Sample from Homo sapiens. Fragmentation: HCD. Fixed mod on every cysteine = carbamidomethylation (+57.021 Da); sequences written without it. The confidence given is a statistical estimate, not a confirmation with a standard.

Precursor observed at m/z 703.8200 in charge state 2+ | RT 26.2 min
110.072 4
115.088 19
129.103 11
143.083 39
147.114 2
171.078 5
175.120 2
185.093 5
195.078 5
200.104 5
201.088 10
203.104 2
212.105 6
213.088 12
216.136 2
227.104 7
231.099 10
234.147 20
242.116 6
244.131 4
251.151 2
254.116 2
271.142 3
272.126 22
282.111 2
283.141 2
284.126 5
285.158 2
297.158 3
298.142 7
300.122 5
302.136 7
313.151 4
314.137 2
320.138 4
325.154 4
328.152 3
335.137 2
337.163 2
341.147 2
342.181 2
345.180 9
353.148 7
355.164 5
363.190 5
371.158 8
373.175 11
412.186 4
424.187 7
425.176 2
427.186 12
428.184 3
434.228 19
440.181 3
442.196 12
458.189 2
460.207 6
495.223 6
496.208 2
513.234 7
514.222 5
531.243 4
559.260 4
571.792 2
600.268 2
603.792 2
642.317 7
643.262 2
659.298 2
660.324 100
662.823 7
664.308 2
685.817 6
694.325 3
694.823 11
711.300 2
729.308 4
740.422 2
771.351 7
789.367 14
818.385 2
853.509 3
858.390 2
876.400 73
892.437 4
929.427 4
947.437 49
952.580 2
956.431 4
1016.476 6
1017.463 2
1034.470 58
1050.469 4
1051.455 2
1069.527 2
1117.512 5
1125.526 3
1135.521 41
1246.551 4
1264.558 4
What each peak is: 147.11 y(1) | 234.15 y(2) | 363.19 y(3) | 434.23 y(4) | 660.32 y(6) | 789.37 y(7) | 876.40 y(8) | 947.44 y(9) | 1034.47 y(10) | 1135.52 y(11) | 1264.56 y(12) | 143.08 b(2) | 272.13 b(3) | 373.18 b(4) | 460.21 b(5) | 531.24 b(6) | 129.10 y(1)-H2O | 216.14 y(2)-H2O | 345.18 y(3)-H2O | 642.32 y(6)-H2O | 771.35 y(7)-H2O | 858.39 y(8)-H2O | 929.43 y(9)-H2O | 1117.51 y(11)-H2O | 559.26 y(11)-H2O^2 | 1246.55 y(12)-H2O | 659.30 y(13)-H2O^2 | 254.12 b(3)-H2O | 355.16 b(4)-H2O | 442.20 b(5)-H2O | 513.23 b(6)-H2O | 600.27 b(7)-H2O | 729.31 b(8)-H2O | 115.09 a(2) | 244.13 a(3) | 694.82 precursor-H2O^2 | 201.09 AE internal | 203.10 ET-CO internal | 213.09 ET-H2O internal | 227.10 EP internal | 231.10 ET internal | 284.13 AET-H2O internal | 298.14 PEA internal | 302.14 AET internal | 314.14 SEP internal | 427.19 EPEA internal
Shortlist:
1. AAETSASEPEAESK - almost certain, 99%
Modifications: none; Formula: C56H91N15O27; Cleavages seen: 11 of 13; Source protein: Spliceosome associated factor 3, U4/U6 recycling protein (SART3, Q15020); Precursor neutral mass: 1405.625 Da